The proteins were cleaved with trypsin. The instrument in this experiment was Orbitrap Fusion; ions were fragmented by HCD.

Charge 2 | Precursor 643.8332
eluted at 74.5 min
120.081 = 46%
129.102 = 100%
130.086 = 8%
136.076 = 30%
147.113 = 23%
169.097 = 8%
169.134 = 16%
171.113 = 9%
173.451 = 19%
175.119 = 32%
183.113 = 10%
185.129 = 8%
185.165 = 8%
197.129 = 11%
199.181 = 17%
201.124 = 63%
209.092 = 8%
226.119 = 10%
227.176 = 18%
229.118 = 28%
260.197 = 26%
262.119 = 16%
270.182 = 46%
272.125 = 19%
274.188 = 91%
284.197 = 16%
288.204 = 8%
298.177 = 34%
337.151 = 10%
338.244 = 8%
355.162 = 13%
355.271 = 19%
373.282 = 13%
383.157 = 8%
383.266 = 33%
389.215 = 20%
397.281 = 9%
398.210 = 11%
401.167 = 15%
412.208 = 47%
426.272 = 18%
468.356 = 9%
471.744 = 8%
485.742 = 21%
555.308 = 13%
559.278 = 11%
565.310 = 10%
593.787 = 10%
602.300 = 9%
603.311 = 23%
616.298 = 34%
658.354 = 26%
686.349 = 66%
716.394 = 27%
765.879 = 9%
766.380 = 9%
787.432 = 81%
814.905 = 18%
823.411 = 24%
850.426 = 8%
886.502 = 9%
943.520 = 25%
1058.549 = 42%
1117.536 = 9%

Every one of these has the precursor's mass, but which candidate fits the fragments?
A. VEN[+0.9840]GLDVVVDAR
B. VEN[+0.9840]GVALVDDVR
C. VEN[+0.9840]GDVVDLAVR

Candidate B, VEN[+0.9840]GVALVDDVR.

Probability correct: 99%
Fragment ions:
175.119	y1+
201.124	a2+
229.118	b2+
272.125	N[+0.9840]GV internal
274.188	y2+
284.197	VAL internal
383.157	b4-H2O+
383.266	VALV internal
389.215	y3+
401.167	b4+
603.311	y5+
716.394	y6+
787.432	y7+
886.502	y8+
943.520	y9+
1058.549	y10+